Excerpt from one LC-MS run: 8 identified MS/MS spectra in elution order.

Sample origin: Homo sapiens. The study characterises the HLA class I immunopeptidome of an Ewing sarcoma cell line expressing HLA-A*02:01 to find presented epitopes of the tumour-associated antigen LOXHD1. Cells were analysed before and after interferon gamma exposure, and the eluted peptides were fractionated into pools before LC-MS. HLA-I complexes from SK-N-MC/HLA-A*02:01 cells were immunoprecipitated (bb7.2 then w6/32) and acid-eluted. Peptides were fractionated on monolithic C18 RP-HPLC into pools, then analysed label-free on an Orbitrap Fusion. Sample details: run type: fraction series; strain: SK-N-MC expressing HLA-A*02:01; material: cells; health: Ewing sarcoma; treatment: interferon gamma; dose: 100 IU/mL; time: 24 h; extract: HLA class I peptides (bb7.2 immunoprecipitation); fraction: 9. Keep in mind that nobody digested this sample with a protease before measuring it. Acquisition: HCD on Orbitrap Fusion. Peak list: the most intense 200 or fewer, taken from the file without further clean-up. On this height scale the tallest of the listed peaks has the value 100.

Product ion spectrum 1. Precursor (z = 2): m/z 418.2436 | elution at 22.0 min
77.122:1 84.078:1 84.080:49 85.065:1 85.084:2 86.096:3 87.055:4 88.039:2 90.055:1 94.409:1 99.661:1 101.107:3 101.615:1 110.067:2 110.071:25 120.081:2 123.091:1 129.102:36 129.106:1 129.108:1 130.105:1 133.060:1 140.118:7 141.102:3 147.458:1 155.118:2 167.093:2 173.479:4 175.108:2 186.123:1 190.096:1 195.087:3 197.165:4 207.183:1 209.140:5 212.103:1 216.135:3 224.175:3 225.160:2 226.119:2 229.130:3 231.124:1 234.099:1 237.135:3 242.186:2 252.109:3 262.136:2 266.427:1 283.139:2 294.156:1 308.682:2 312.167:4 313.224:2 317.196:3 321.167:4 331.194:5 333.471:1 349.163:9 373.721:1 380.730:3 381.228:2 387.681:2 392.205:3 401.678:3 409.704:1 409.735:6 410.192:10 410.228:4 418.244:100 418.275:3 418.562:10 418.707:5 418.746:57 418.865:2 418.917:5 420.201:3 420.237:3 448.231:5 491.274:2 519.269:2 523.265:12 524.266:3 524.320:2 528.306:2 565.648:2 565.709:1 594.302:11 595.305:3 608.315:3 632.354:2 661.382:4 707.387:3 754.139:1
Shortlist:
1. KLAPGGHVG (almost certain)
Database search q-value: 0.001
Protein's organism: Homo sapiens
Peak labels: imm(K-NH3) at 84.080, imm(K-NH3) 13C at 85.084, imm(L/I) at 86.096, a1+ at 101.107, imm(H) at 110.071, y2+ at 175.108, internal PGG at 212.103, b2-H2O+ at 224.175, b2-NH3+ at 225.160, internal APG at 226.119, b2+ at 242.186, internal GGH at 252.109, y6++ at 262.136, internal APGG at 283.139, y3-H2O+ at 294.156, y3+ at 312.167, b3+ at 313.224, b7++ at 331.194, internal PGGH at 349.163, b8++ at 380.730, b8++ 13C at 381.228, parent-NH3++ at 409.735, parent++ at 418.244, internal PGGHV at 448.231, y6+ at 523.265, y6+ 13C at 524.266, b6+ at 524.320, y7+ at 594.302, y7+ 13C at 595.305, b7+ at 661.382, y8+ at 707.387

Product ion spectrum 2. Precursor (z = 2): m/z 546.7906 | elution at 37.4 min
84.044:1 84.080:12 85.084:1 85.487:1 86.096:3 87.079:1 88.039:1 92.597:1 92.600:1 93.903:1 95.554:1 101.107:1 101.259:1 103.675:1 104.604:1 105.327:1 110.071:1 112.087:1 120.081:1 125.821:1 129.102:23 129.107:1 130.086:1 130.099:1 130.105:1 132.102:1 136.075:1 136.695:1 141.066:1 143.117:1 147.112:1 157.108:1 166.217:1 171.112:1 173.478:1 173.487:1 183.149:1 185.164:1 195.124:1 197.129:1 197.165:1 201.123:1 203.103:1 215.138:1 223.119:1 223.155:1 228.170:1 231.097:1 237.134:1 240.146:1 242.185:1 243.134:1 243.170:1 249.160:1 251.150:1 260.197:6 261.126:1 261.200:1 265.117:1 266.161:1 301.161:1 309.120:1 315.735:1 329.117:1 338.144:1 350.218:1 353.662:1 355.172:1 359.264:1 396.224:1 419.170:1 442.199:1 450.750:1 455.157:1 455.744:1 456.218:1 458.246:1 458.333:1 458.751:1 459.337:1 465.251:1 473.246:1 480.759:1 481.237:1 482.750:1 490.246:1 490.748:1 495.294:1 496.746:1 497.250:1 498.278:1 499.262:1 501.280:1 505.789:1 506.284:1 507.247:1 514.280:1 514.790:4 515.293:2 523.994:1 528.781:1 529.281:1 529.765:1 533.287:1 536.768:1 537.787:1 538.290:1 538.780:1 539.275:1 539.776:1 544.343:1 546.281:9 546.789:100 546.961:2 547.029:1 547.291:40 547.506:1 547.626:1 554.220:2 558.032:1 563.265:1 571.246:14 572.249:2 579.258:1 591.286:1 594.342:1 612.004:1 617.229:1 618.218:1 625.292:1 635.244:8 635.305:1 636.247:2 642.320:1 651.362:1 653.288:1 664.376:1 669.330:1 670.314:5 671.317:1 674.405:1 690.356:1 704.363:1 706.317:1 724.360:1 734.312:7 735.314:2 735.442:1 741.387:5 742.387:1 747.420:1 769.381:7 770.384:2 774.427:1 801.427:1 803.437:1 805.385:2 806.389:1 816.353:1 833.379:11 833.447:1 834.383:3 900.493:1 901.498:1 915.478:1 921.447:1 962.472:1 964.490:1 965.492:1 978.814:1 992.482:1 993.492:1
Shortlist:
1. RM[Oxidation]DTDVVKL (almost certain)
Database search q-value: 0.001
Protein's organism: Homo sapiens
Peak labels: imm(K-NH3) at 84.080, imm(K-NH3) 13C at 85.084, imm(L/I) at 86.096, imm(D) at 88.039, imm(K) at 101.107, imm(R-NH3) at 112.087, y1+ at 132.102, b2-CH4SO+ at 240.146, y2-H2O+ at 242.185, y2-NH3+ at 243.170, y2+ at 260.197, y2+ 13C at 261.200, b5-H2O++ at 309.120, b3-CH4SO+ at 355.172, y3+ at 359.264, b3+ at 419.170, b4-CH4SO+ at 456.218, y4+ at 458.333, y4+ 13C at 459.337, b8++ at 481.237, parent-CH4SO++ at 514.790, parent-CH4SO++ 13C at 515.293, parent-H2O++ at 537.787, parent-H2O++ 13C at 538.290, parent++ at 546.789, parent++ 13C at 547.291, b5-CH4SO+ at 571.246, b5-CH4SO+ 13C at 572.249, b5-H2O+ at 617.229, b5-NH3+ at 618.218, b5+ at 635.244, b5+ 13C at 636.247, b6-CH4SO+ at 670.314, b6-CH4SO+ 13C at 671.317, y6+ at 674.405, a6+ at 706.317, b6+ at 734.312, b6+ 13C at 735.314, b7-CH4SO+ at 769.381, b7-CH4SO+ 13C at 770.384, a7+ at 805.385, a7+ 13C at 806.389, b7-NH3+ at 816.353, b7+ at 833.379, b7+ 13C at 834.383
Looks chimeric with: VADKVHLM[Oxidation]Y, charge 2, m/z 546.28; its peaks: b2+ at 171.112, y2+ at 329.117, y3+ at 442.199, y4+ at 579.258, y7+ at 921.447, y8+ at 992.482

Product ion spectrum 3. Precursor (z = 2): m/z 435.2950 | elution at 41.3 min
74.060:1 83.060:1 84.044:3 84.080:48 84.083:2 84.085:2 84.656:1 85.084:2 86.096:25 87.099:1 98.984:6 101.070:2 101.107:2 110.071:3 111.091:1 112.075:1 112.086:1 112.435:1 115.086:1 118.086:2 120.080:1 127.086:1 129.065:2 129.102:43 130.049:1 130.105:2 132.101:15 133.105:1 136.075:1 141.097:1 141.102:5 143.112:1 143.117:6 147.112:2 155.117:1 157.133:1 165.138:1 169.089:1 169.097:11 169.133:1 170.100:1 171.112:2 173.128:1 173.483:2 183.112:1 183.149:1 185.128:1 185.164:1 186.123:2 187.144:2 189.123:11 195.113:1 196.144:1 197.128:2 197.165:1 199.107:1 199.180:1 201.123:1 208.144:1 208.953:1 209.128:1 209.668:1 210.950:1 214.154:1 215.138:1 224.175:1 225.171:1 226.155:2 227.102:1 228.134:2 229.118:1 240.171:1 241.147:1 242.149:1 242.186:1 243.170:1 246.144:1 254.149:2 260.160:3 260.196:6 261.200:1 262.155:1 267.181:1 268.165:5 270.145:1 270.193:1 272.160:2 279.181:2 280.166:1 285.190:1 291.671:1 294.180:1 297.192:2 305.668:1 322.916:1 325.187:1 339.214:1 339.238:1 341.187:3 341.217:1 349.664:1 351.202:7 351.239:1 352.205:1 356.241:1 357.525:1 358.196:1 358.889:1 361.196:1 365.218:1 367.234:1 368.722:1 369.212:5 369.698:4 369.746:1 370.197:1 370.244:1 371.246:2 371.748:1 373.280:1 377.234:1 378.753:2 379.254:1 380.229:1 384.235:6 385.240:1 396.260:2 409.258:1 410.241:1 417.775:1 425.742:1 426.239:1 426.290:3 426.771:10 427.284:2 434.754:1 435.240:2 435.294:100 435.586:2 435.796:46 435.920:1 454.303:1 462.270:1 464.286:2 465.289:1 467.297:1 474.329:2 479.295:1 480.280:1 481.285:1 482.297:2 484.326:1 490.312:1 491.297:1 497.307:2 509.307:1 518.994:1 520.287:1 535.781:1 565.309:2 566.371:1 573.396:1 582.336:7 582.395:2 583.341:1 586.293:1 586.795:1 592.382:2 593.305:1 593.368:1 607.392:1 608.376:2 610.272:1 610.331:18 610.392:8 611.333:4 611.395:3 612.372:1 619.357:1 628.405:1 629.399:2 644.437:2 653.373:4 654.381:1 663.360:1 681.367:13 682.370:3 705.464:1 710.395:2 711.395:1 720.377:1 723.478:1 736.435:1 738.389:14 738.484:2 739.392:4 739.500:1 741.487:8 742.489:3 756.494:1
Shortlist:
1. KPAVTIKL (almost certain)
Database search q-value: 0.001
Protein's organism: Homo sapiens
Peak labels: imm(T) at 74.060, imm(K-NH3) at 84.080, imm(L/I) at 86.096, imm(L/I) 13C at 87.099, a1+ at 101.107, y1+ at 132.101, y1+ 13C at 133.105, b2-H2O+ at 208.144, b2-NH3+ at 209.128, b2+ at 226.155, y2-H2O+ at 242.186, y2-NH3+ at 243.170, internal AVT-H2O at 254.149, y2+ at 260.196, y2+ 13C at 261.200, internal PAV at 268.165, internal AVT at 272.160, b3-H2O+ at 279.181, b3-NH3+ at 280.166, b3+ at 297.192, internal PAVT at 369.212, b7++ at 369.746, y7++ at 371.246, y7++ 13C at 371.748, y3+ at 373.280, b4+ at 396.260, parent-H2O++ at 426.290, parent++ at 435.294, parent++ 13C at 435.796, y4+ at 474.329, b5-H2O+ at 479.295, b5-NH3+ at 480.280, internal PAVTI at 482.297, b5+ at 497.307, y5+ at 573.396, a6+ at 582.395, b6-H2O+ at 592.382, b6-NH3+ at 593.368, b6+ at 610.392, b6+ 13C at 611.395, y6+ at 644.437, y7-H2O+ at 723.478, b7+ at 738.484, y7+ at 741.487, y7+ 13C at 742.489
Looks chimeric with: RLGGPEAGL, charge 2, m/z 435.25; its peaks: y2+ at 189.123, y3+ at 260.160, b2+ at 270.193, b4+ at 384.235, b5+ at 481.285, b6+ at 610.331, b7+ at 681.367, b8+ at 738.389

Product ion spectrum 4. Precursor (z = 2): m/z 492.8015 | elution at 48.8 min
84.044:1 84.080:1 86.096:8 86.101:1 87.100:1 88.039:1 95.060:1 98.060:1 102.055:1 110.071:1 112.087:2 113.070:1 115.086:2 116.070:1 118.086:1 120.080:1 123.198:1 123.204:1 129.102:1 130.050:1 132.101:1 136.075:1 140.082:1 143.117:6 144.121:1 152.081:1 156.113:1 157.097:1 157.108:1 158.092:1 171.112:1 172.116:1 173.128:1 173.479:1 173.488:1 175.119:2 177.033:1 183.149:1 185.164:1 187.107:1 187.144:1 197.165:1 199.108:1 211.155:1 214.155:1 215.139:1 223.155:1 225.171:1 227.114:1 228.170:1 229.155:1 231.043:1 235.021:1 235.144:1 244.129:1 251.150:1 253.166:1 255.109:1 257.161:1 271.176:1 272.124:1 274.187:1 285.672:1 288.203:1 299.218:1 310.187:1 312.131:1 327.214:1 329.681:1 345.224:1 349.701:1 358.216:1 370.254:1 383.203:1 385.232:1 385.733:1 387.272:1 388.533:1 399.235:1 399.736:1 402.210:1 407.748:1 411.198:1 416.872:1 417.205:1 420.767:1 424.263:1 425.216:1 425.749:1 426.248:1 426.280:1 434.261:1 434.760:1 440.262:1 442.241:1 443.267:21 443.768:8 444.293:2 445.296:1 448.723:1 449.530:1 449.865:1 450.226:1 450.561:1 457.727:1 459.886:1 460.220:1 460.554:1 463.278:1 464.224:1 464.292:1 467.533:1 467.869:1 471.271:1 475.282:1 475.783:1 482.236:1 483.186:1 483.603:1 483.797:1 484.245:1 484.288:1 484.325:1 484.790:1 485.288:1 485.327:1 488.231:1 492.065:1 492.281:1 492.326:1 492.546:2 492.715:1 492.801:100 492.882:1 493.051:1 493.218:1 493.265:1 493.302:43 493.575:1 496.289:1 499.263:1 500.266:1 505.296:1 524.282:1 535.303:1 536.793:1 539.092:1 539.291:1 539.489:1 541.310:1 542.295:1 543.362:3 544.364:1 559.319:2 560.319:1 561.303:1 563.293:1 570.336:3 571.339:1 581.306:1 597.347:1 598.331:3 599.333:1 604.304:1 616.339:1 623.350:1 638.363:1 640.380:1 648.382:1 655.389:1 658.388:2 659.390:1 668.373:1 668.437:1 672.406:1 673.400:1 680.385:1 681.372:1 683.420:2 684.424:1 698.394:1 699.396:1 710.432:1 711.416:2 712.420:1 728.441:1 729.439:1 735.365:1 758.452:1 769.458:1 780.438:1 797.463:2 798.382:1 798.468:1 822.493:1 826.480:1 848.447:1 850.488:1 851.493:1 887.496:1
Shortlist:
1. GLRDGVLRV (almost certain)
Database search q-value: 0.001
Protein's organism: Homo sapiens
Peak labels: imm(L/I) at 86.096, imm(L/I) 13C at 87.100, imm(D) at 88.039, imm(R-NH3) at 112.087, y1+ at 118.086, a2+ at 143.117, a2+ 13C at 144.121, b2+ at 171.112, b2+ 13C at 172.116, y2-NH3+ at 257.161, internal DGV at 272.124, y2+ at 274.187, a3+ at 299.218, b3-NH3+ at 310.187, b3+ at 327.214, y3+ at 387.272, y7-NH3++ at 399.235, y7-NH3++ 13C at 399.736, y7++ at 407.748, b4-NH3+ at 425.216, b8-NH3++ at 425.749, b8-NH3++ 13C at 426.248, internal GVLR at 426.280, b8++ at 434.261, b8++ 13C at 434.760, b4+ at 442.241, y8++ at 464.292, a5+ at 471.271, b5-NH3+ at 482.236, parent-H2O++ at 483.797, parent-NH3++ at 484.288, parent-NH3++ 13C at 484.790, parent-NH3++ 13C2 at 485.288, parent++ at 492.801, b5+ at 499.263, b5+ 13C at 500.266, y5+ at 543.362, y5+ 13C at 544.364, a6+ at 570.336, a6+ 13C at 571.339, b6-NH3+ at 581.306, b6+ at 598.331, b6+ 13C at 599.333, y6-H2O+ at 640.380, y6+ at 658.388, y6+ 13C at 659.390, a7+ at 683.420, a7+ 13C at 684.424, b7+ at 711.416, b7+ 13C at 712.420, y7-NH3+ at 797.463, y7-NH3+ 13C at 798.468, b8-NH3+ at 850.488, b8-NH3+ 13C at 851.493

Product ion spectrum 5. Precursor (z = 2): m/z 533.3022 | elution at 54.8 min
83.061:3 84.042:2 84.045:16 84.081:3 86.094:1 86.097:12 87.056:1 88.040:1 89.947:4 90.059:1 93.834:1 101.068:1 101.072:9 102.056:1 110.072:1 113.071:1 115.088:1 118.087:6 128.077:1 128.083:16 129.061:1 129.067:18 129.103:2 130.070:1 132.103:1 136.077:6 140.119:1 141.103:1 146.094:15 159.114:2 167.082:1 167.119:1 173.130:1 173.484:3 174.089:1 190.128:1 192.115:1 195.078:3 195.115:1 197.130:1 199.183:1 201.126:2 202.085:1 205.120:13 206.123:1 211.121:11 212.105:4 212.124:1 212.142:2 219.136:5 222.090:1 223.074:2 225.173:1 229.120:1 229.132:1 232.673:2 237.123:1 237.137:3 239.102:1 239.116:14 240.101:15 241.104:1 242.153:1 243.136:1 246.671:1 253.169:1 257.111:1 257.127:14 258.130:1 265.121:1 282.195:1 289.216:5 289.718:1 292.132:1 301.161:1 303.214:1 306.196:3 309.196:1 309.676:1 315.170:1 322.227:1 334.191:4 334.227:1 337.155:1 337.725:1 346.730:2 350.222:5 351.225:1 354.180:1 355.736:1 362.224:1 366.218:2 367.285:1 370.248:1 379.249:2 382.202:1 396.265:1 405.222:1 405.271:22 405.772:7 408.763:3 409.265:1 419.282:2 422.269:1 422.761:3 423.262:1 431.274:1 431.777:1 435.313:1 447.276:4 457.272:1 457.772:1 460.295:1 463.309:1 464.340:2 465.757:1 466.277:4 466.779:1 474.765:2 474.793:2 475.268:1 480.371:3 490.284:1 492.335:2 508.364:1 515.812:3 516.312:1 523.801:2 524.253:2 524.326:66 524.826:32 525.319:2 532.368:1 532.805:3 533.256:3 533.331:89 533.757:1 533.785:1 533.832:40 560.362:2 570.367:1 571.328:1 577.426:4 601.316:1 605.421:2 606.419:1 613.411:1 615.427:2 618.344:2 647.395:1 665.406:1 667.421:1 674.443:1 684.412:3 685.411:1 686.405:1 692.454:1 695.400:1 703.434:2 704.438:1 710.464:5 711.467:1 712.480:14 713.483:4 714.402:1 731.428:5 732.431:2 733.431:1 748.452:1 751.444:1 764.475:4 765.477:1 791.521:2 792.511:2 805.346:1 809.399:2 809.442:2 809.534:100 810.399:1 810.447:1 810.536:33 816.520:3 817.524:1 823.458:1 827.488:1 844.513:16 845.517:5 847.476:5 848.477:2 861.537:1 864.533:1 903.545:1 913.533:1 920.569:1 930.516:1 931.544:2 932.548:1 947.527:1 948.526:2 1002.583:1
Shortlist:
1. NSLKQLYTV (highly likely)
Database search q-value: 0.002
Protein's organism: Homo sapiens
Peak labels: imm(Q-NH3) at 84.045, imm(K-NH3) at 84.081, imm(L/I) at 86.097, a1+ at 87.056, imm(Q) at 101.072, y1+ at 118.087, imm(Y) at 136.077, a2+ at 174.089, y2-H2O+ at 201.126, b2+ at 202.085, y2+ at 219.136, b3+ at 315.170, y3+ at 382.202, b8-H2O++ at 465.757, b8++ at 474.765, b8++ 13C at 475.268, b5+ at 571.328, b6+ at 684.412, b6+ 13C at 685.411, y6+ at 751.444, b7+ at 847.476, b7+ 13C at 848.477, y7+ at 864.533, b8-H2O+ at 930.516, b8+ at 948.526

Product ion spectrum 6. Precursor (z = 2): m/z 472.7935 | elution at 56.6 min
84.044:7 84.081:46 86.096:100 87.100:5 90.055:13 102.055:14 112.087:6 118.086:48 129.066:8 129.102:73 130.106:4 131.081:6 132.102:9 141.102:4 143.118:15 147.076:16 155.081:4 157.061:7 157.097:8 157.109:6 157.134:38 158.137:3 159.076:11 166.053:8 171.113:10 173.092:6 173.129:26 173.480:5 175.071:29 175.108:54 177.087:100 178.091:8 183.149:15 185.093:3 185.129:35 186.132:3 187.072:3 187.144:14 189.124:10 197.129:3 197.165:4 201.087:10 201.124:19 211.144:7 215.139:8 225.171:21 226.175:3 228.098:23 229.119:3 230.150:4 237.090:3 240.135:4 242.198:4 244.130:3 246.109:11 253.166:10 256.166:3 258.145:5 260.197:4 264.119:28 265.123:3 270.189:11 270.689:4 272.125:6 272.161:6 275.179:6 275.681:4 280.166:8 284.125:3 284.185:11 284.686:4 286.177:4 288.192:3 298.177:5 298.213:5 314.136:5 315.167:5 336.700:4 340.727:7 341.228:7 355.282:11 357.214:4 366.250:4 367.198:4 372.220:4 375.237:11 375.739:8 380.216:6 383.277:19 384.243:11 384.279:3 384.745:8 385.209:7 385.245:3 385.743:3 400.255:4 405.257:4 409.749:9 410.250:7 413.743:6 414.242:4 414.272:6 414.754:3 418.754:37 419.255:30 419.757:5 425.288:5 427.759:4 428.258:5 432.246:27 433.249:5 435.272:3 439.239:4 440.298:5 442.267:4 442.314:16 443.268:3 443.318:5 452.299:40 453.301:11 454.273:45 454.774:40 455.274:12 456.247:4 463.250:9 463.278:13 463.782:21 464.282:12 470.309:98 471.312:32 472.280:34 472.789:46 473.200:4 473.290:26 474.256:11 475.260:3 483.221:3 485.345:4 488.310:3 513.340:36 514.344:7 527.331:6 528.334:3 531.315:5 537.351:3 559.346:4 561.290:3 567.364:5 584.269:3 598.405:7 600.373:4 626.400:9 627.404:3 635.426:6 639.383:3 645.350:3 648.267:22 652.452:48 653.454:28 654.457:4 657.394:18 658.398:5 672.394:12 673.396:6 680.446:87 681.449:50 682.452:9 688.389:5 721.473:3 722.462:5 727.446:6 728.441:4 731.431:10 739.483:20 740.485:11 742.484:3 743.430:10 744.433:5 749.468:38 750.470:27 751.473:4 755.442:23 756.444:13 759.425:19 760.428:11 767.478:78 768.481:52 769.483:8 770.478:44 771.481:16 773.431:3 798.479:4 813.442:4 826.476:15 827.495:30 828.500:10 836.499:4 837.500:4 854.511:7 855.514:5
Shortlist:
1. KTLAVSGLGV (almost certain)
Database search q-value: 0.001
Protein's organism: Homo sapiens
Peak labels: imm(K-NH3) at 84.081, imm(L/I) at 86.096, imm(L/I) 13C at 87.100, y1+ at 118.086, y2-H2O+ at 157.097, y2+ at 175.108, b2+ at 230.150, y3+ at 288.192, b8++ at 385.743, b4+ at 414.272, y5+ at 432.246, y5+ 13C at 433.249, a5+ at 485.345, b5+ at 513.340, b5+ 13C at 514.344, y6+ at 531.315, b6+ at 600.373, b7-H2O+ at 639.383, b7+ at 657.394, b7+ 13C at 658.398, a8+ at 742.484, b8+ at 770.478, b8+ 13C at 771.481, y9-H2O+ at 798.479, b9+ at 827.495, b9+ 13C at 828.500
Looks chimeric with: RLLSGVEAV, charge 2, m/z 472.28; its peaks: y2+ at 189.124, b3+ at 383.277, b4+ at 470.309, y5+ at 474.256, b5+ at 527.331, y6+ at 561.290, b6+ at 626.400, b7+ at 755.442, b8+ at 826.476

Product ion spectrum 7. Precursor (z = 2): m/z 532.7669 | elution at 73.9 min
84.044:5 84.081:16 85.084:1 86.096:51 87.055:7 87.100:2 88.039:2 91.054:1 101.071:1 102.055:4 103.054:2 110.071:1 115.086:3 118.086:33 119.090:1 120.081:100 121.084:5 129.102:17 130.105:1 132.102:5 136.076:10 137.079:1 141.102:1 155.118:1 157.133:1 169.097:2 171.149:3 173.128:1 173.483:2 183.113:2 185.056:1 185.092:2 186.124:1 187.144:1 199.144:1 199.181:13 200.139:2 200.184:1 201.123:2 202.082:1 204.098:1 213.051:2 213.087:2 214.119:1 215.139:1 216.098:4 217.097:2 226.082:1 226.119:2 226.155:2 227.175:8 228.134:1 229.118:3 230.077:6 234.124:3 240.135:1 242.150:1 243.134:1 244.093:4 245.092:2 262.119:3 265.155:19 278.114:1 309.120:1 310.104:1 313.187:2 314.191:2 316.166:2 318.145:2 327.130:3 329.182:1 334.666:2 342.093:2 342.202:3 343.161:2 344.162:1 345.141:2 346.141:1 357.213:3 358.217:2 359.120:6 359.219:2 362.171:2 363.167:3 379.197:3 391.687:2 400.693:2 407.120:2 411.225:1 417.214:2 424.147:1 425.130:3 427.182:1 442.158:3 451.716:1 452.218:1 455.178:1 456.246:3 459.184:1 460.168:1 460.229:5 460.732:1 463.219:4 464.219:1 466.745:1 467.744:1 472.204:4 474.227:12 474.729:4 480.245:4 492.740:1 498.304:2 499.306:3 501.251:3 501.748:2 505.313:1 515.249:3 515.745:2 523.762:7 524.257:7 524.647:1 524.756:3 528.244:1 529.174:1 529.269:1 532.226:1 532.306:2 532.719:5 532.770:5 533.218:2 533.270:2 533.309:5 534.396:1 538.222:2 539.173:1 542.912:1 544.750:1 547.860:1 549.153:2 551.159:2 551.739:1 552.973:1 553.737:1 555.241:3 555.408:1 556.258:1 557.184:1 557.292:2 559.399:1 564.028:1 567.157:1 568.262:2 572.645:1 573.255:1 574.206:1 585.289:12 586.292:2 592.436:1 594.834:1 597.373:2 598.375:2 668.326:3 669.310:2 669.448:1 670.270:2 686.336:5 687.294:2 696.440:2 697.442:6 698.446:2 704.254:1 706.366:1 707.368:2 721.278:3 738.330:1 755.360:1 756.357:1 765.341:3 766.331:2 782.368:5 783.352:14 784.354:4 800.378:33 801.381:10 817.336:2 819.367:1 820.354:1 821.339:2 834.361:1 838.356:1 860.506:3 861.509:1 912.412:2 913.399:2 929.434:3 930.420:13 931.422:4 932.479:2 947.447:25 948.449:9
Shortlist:
1. ILDNETNFV (almost certain)
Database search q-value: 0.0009
Protein's organism: Homo sapiens
Peak labels: imm(E-H2O) at 84.044, imm(L/I) at 86.096, imm(N) at 87.055, imm(L/I) 13C at 87.100, imm(D) at 88.039, imm(E) at 102.055, y1+ at 118.086, y1+ 13C at 119.090, imm(F) at 120.081, imm(F) 13C at 121.084, a2+ at 199.181, a2+ 13C at 200.184, internal LD-CO at 201.123, internal DN-CO at 202.082, internal TN at 216.098, internal NE-H2O at 226.082, b2+ at 227.175, internal LD at 229.118, internal DN at 230.077, internal NF-CO at 234.124, internal NE at 244.093, internal NF at 262.119, y2+ at 265.155, internal NET-H2O at 327.130, b3+ at 342.202, internal LDN at 343.161, internal NET at 345.141, internal DNE at 359.120, y3-NH3+ at 362.171, internal TNF at 363.167, y3+ at 379.197, b4+ at 456.246, internal NETN at 459.184, internal DNET at 460.168, y4-NH3+ at 463.219, y4-NH3+ 13C at 464.219, internal LDNE at 472.204, y4+ at 480.245, parent-H2O++ at 523.762, parent-NH3++ at 524.257, parent-NH3++ 13C at 524.756, parent++ at 532.770, parent++ 13C at 533.270, a5+ at 557.292, b5-NH3+ at 568.262, b5+ at 585.289, b5+ 13C at 586.292, b6-H2O+ at 668.326, b6-NH3+ at 669.310, b6+ at 686.336, b7-H2O+ at 782.368, b7-NH3+ at 783.352, b7-NH3+ 13C at 784.354, b7+ at 800.378, b7+ 13C at 801.381, y7-H2O+ at 820.354, y7-NH3+ at 821.339, y7+ at 838.356, b8-H2O+ at 929.434, b8-NH3+ at 930.420, b8-NH3+ 13C at 931.422, b8+ at 947.447, b8+ 13C at 948.449

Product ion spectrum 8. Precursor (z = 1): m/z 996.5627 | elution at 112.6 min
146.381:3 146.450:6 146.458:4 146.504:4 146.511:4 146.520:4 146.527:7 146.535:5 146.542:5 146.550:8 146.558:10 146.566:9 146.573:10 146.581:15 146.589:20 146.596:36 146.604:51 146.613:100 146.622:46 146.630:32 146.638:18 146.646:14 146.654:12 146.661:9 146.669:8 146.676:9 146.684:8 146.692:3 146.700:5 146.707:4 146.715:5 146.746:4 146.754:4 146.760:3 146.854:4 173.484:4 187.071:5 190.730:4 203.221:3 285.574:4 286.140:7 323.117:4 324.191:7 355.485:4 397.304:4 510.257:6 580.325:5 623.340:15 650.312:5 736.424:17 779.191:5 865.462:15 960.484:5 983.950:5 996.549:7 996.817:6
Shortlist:
1. [Gln->pyro-Glu]-QLVGELLEL (highly likely)
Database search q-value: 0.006
Protein's organism: Homo sapiens
Peak labels: b3+ at 324.191, b5+ at 510.257, b6+ at 623.340, b7+ at 736.424, b8+ at 865.462